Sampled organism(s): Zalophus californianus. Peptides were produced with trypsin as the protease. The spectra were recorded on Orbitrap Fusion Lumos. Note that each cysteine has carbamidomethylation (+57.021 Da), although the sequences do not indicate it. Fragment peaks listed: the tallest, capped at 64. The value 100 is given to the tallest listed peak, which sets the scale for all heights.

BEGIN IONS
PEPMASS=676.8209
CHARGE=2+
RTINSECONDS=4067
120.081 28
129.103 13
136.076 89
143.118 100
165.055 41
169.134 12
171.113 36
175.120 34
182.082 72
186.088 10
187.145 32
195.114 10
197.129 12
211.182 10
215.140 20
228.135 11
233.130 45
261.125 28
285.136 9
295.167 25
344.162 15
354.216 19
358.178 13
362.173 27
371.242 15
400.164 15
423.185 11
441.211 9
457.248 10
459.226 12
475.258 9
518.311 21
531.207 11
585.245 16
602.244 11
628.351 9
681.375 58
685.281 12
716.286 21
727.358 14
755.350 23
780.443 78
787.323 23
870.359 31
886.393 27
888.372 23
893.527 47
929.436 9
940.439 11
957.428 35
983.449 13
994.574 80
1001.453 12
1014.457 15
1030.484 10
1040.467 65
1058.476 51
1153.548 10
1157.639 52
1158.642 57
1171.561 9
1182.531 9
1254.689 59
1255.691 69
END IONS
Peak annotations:
120.08  Imm-F
136.08  Imm-Y
143.12  a2
171.11  b2
182.08  y1
228.14  b3
295.17  y2
400.16  DFH internal
531.21  DFHM internal
727.36  a7
755.35  b7
886.39  b8
929.44  a9
957.43  b9
1030.48  a10
1040.47  b10-H2O
1058.48  b10
1153.55  b11-H2O
1171.56  b11
1182.53  y10
Match: GLGQDFHMATLY
Assignment confidence: very strong, 99%
PTMs: none
Molecular formula: C61H89N15O18S
Monoisotopic mass: 1351.6231 Da
Precursor error: +3.1 ppm
Bonds covered: 7 of 11
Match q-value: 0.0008
Organism: Zalophus californianus
Neutral mass: 1351.627 Da
Cleavage: one end was not made by the enzyme